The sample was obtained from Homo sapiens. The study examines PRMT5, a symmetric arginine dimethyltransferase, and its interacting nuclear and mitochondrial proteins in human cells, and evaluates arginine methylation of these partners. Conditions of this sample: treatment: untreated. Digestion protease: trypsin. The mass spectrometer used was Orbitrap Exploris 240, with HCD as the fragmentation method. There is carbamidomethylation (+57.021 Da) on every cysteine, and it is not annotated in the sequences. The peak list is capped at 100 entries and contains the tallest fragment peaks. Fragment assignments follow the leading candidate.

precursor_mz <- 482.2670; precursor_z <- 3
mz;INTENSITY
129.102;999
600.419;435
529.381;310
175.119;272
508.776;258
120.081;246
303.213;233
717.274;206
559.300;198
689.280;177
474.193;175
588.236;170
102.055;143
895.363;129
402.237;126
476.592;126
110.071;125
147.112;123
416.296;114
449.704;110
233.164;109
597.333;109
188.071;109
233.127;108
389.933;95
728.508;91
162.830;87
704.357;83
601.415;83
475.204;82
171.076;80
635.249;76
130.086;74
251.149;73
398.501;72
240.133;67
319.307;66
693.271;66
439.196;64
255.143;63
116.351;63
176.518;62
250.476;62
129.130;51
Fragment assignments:
175.119	y1 +R
416.296	y3 +KI
529.381	y4 +L
600.419	y5 +A
728.508	y6 +K
474.193	b4
588.236	b5 +N
717.274	b6 +E
449.704	b8-H2O++
689.280	a6
476.592	parent-NH3+++
102.055	imm. E
Match: RSDDNEKALKIR, almost certain, 99%
Chemical formula: C59H105N21O21
Matched intensity: 35%
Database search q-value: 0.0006
Species: Homo sapiens
Measured neutral mass: 1443.779 Da
Residues whose order the peaks leave open: R1-D4, K10-I11